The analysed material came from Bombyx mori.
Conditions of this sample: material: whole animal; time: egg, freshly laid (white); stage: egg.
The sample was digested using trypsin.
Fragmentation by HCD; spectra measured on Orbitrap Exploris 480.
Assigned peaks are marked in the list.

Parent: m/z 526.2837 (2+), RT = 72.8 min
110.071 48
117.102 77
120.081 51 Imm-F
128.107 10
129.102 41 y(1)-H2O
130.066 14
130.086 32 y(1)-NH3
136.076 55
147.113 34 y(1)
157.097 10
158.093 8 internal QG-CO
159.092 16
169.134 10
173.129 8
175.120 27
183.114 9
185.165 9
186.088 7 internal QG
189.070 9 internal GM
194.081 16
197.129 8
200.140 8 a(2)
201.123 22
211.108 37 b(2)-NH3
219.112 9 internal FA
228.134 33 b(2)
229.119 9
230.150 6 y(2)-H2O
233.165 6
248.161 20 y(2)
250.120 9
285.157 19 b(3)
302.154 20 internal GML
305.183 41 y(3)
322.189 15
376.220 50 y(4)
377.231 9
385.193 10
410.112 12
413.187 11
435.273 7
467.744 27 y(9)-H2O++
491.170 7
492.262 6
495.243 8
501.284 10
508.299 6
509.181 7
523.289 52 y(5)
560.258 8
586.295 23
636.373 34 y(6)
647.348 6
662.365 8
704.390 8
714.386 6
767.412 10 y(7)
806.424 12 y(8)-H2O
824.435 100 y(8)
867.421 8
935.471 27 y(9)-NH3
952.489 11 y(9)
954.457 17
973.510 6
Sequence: VQGMLFAGTK
Certainty: very strong
Other contenders: none found
Calculated monoisotopic mass: 1050.5532 Da | Error: -0.3 ppm | Explained intensity: 55% | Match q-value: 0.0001 | Order not shown by the fragments: none